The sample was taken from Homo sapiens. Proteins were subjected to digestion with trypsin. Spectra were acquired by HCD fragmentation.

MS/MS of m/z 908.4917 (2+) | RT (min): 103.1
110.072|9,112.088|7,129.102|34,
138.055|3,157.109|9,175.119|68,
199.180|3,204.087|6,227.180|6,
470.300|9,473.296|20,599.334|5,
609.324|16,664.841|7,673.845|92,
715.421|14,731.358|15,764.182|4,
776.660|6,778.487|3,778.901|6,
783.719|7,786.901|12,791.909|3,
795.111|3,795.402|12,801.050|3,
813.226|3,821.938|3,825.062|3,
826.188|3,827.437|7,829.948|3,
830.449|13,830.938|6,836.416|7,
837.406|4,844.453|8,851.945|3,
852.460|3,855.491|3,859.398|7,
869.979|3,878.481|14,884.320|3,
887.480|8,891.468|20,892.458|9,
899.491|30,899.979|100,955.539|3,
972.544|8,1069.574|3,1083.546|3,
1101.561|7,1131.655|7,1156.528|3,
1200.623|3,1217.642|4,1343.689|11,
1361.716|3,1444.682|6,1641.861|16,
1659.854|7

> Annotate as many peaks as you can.
y1: 175.119
y4: 473.296
y6: 715.421
y7: 844.453
y10: 1217.642
y10²⁺: 609.324
y11²⁺: 673.845
y12²⁺: 731.358
y13²⁺: 795.402
y14²⁺: 851.945
b4: 470.300
b5: 599.334
b9: 1101.561
b11: 1343.689
b14: 1641.861
y1-H2O: 157.109
y7-NH3: 827.437
y8-NH3: 955.539
y9-NH3: 1069.574
y10-NH3: 1200.623
y11-H2O²⁺: 664.841
y12-NH3: 1444.682
y13-NH3²⁺: 786.901
b9-H2O: 1083.546
a2: 199.180
parent-H2O²⁺: 899.491
parent-NH3²⁺: 899.979
R-NH3 immonium: 112.088

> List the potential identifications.
ILKDEMNKEIEAARR (prob. 99%)

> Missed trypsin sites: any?
Missed cleavage count: 3; located after K3, K8 and R14.

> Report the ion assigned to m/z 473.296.
m/z 473.296 is due to y4, that is, the last 4 residues (AARR), charge 1+.

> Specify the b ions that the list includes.
b4, b5, b9, b11 and b14.